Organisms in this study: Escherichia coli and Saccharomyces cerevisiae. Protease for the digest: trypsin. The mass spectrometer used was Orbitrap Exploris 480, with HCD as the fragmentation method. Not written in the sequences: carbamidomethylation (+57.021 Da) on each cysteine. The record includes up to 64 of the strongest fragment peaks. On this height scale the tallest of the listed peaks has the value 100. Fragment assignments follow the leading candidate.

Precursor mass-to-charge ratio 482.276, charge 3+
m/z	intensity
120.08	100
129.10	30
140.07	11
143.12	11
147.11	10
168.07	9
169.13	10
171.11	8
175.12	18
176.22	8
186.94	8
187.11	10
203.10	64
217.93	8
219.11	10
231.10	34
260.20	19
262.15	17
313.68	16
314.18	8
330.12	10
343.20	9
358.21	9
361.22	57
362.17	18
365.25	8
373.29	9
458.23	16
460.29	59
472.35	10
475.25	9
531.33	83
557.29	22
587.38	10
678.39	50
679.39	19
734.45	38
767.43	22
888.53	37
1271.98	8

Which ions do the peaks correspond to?
175.12 -> y1 +R, 262.15 -> y2 +S, 361.22 -> y3 +V, 460.29 -> y4 +V, 531.33 -> y5 +A, 678.39 -> y6 +F, 888.53 -> y8 +PL, 458.23 -> b4, 557.29 -> b5 +V, 767.43 -> b7 +PL, 187.11 -> a2, 143.12 -> int. AV-CO, 171.11 -> int. AV, 219.11 -> int. FA, 343.20 -> int. DKV, 358.21 -> int. PLF, 120.08 -> Imm-F

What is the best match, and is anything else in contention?
VDDKVPLFAVVSR, probability 99%

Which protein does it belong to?
Glycogen synthase (glgA, P0A6V0, Escherichia coli), residues 288 to 300.

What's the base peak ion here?
What appears at m/z 120.08 is Imm-F, namely the immonium ion of phenylalanine.

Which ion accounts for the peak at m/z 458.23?
m/z 458.23 is assigned as b4, that is, the first 4 residues (VDDK), charge 1+.

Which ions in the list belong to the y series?
y1, y2, y3, y4, y5, y6 and y8.